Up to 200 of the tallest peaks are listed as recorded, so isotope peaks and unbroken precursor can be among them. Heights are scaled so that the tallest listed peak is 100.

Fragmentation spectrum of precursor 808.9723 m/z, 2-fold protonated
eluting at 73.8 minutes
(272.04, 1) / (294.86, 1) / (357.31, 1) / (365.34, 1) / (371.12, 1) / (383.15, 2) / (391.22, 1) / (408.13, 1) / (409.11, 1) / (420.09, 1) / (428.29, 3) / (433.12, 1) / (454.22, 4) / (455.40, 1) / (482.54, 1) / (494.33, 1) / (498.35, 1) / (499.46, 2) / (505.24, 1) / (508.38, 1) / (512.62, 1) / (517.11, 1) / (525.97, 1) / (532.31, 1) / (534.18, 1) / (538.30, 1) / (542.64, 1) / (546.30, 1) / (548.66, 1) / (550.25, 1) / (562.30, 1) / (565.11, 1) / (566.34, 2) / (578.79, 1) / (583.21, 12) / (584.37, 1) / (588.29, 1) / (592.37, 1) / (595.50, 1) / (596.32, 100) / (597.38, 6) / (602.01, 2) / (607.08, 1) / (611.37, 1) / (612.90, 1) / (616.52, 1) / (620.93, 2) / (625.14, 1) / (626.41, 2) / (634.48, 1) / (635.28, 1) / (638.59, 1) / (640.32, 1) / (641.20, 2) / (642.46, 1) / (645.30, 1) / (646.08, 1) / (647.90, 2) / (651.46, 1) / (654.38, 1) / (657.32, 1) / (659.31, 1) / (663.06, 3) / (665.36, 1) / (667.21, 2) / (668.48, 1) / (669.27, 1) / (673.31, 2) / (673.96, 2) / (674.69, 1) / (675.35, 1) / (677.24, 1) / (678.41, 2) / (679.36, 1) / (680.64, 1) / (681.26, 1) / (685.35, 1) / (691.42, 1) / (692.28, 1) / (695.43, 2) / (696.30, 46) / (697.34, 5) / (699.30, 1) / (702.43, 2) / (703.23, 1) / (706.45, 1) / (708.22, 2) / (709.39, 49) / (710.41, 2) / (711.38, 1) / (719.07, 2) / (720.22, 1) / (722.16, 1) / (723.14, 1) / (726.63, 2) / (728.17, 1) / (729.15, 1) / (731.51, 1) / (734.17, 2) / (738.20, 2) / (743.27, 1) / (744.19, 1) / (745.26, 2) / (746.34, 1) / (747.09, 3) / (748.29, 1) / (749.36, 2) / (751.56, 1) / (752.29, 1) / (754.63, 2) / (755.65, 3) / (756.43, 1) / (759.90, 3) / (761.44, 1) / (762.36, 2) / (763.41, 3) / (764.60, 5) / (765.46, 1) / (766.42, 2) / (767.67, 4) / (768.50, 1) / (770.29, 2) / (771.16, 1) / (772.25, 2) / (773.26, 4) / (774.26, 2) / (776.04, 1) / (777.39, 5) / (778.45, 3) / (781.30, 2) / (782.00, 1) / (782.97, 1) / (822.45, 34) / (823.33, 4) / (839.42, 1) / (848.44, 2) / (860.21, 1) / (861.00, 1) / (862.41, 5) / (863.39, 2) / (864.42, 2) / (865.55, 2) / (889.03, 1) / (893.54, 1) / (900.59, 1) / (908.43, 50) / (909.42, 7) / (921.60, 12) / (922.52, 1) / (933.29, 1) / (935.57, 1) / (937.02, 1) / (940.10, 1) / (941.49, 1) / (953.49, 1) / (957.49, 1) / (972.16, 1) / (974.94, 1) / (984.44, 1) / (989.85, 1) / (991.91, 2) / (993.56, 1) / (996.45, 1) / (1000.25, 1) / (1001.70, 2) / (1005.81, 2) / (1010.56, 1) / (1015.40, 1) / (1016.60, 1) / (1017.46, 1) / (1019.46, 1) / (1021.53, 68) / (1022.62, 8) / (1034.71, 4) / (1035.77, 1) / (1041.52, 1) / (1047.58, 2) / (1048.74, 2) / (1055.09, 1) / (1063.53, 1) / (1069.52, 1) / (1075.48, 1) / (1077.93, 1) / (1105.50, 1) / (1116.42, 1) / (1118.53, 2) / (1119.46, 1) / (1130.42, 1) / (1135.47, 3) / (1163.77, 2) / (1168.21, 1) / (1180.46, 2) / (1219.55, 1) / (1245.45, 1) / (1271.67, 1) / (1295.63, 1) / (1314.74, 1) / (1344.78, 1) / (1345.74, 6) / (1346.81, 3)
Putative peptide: [+26.0157]-ALDGAELVLIPAGVPR
Probability correct: 90%
Calculated mass: 1615.9297 Da
Precursor error: +0.2 ppm
Protein match: Malate dehydrogenase (TCDM_04026, V5BHN5)
Residues: 73-88
Protein's organism: Trypanosoma cruzi
Ions assigned: [(596.32, "y6"), (1021.53, "b10"), (908.43, "b9"), (709.39, "y7"), (696.30, "b7"), (822.45, "y8"), (583.21, "b6"), (921.60, "y9"), (1022.62, "b10+i"), (909.42, "b9+i"), (597.38, "y6+i"), (1345.74, "b14"), (697.34, "b7+i"), (777.39, "b8-H2O"), (1034.71, "y10"), (454.22, "b5"), (823.33, "y8+i"), (1346.81, "b14+i"), (428.29, "y4"), (710.41, "y7+i"), (584.37, "b6+i"), (1035.77, "y10+i"), (922.52, "y9+i"), (455.40, "b5+i")]

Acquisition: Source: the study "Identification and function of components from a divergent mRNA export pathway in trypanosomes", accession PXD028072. In terms of species, the sample is from Trypanosoma cruzi Dm28c. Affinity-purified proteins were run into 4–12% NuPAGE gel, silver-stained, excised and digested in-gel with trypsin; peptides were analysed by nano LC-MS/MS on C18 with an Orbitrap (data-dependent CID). Experimental condition: strain: Dm28c; genotype: wild type. Digestion was done with trypsin. Instrument of acquisition: LTQ Orbitrap XL ETD. Fragments were measured at unit resolution, so match them within 0.5 m/z.